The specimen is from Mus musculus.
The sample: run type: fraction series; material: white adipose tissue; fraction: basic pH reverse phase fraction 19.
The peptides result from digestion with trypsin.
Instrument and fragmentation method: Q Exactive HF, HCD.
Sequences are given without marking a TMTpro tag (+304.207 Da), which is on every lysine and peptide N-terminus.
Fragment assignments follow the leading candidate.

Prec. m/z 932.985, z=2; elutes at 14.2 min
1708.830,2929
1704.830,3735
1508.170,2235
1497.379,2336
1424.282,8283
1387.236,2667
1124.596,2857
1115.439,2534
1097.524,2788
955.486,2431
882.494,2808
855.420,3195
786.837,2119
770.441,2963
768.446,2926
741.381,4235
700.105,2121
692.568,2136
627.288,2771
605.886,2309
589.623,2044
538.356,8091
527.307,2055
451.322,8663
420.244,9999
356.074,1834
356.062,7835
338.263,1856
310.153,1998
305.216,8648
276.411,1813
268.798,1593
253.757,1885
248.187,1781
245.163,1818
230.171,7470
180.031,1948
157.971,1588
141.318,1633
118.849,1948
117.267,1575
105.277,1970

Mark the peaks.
[(451.322, "y1 +K"), (538.356, "y2 +S"), (768.446, "y4 +TE"), (882.494, "y5 +N"), (1124.596, "y7 +NQ"), (420.244, "b1 +D"), (741.381, "b4 +SFS"), (855.420, "b5 +N"), (1097.524, "b7 +QN"), (305.216, "cleaved tag")]

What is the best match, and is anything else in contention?
  DSFSNQNTESK (confidence 99%)

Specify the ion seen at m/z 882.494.
The ion observed at m/z 882.494 is y5. It represents the last 5 residues (NTESK), charge 1+.

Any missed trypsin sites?
It has none.

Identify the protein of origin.
Rho GTPase-activating protein 7 (Dlc1, Q9R0Z9), residues 1077 to 1087.